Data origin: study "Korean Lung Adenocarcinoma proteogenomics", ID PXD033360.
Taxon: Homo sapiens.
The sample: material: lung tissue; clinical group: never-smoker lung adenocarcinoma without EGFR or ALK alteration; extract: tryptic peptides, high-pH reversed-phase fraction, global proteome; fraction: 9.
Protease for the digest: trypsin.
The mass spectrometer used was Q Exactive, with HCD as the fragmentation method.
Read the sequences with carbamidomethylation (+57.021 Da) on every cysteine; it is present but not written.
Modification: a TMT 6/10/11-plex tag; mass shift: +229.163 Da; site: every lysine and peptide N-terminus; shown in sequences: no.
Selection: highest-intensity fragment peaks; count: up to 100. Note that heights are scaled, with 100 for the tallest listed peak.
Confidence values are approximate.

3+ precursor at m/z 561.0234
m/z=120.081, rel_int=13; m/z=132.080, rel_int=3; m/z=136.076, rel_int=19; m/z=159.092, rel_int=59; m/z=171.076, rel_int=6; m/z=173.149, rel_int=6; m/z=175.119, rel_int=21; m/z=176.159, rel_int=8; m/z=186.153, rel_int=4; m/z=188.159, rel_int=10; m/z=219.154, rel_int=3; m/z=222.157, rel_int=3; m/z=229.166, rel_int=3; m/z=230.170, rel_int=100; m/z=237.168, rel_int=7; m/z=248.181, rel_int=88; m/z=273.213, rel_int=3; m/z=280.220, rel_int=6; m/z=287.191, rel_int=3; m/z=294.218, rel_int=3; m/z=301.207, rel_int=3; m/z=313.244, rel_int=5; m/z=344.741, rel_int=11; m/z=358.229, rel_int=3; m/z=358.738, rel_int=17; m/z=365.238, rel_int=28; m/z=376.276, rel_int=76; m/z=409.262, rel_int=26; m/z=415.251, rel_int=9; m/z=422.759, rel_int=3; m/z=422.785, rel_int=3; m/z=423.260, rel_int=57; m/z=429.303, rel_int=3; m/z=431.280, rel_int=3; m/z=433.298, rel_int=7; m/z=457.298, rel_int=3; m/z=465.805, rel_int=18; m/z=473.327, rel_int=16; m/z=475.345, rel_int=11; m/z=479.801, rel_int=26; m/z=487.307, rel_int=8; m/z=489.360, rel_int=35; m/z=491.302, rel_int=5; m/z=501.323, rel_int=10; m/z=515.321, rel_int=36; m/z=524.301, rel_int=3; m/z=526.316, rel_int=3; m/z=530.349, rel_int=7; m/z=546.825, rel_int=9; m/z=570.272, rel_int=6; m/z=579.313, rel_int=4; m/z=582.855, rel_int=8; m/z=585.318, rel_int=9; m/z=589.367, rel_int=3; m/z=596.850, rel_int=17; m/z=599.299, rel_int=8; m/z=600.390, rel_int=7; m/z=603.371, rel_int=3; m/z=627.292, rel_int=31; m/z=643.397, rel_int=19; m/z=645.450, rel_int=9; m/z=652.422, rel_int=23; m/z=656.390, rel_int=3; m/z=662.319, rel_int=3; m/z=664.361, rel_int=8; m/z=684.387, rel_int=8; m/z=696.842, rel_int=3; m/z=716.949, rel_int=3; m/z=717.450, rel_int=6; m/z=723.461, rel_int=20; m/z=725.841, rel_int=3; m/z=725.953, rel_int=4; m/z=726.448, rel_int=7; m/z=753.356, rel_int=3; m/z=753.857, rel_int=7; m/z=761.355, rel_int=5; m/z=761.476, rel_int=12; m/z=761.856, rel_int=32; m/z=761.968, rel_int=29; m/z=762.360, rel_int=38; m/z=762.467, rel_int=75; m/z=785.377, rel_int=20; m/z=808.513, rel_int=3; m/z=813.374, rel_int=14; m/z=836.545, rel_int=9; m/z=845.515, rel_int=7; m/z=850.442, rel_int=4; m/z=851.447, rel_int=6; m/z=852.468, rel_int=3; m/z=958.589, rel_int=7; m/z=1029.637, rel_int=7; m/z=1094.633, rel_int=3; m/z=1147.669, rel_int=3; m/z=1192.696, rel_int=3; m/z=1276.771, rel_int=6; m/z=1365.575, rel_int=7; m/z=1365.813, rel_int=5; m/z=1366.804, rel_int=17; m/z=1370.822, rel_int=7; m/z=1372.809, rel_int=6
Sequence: KEELAYLK (secure)
Chemical formula: C70[13C]12H136N13[15N]3O20
Calculated monoisotopic mass: 1680.0430 Da
Mass error: +3.2 ppm
Matched intensity: 34%
Measured neutral mass: 1680.048 Da
Specificity: one end was not made by the enzyme
Annotated peaks:
136.076,imm Y
230.170,tag ion
294.218,b1(2+)
358.738,b2(2+)
376.276,y1
423.260,b3(2+)
479.801,b4(2+)
489.360,y2
515.321,b5(2+)
596.850,b6(2+)
652.422,y3
723.461,y4
836.545,y5
845.515,b3
958.589,b4
1029.637,b5
1094.633,y7
1192.696,b6